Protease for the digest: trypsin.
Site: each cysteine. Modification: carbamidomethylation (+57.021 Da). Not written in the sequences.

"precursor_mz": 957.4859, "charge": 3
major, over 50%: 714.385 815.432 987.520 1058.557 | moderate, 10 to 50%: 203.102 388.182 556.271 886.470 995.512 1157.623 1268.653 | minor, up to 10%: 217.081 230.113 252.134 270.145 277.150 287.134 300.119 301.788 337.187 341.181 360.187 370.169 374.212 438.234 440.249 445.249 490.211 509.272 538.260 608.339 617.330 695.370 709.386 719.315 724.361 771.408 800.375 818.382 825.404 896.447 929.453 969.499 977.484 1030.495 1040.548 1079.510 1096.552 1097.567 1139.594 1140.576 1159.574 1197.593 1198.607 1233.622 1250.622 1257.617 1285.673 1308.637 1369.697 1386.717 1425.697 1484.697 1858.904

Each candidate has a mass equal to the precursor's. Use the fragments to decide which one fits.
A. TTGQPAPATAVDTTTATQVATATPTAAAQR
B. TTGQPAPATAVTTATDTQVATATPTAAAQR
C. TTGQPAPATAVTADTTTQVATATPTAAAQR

Best fit: B

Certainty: confident
Assignments:
374.21 → y(3) +AQR
445.25 → y(4) +A
617.33 → y(6) +TA
714.39 → y(7) +P
815.43 → y(8) +T
886.47 → y(9) +A
987.52 → y(10) +T
1058.56 → y(11) +A
1157.62 → y(12) +V
1285.67 → y(13) +Q
1386.72 → y(14) +T
203.10 → b(2) +TT
388.18 → b(4) +GQ
556.27 → b(6) +PA
724.36 → b(8) +PA
825.40 → b(9) +T
896.45 → b(10) +A
995.51 → b(11) +V
1096.55 → b(12) +T
1197.59 → b(13) +T
1268.65 → b(14) +A
1369.70 → b(15) +T
1484.70 → b(16) +D
969.50 → y(10)-18
1040.55 → y(11)-18
1139.59 → y(12)-18
1858.90 → y(19)-17
929.45 → y(19)-18(2+)
1233.62 → y(26)-17(2+)
370.17 → b(4)-18
538.26 → b(6)-18
1250.62 → b(14)-18
360.19 → a(4)
217.08 → int TD
230.11 → int TQ
252.13 → int PAT-18
270.15 → int PAT
287.13 → int TGQ
337.19 → int PAPA
341.18 → int APAT
438.23 → int PAPAT
440.25 → int PATAV
509.27 → int PAPATA
1198.61 → b(13)+i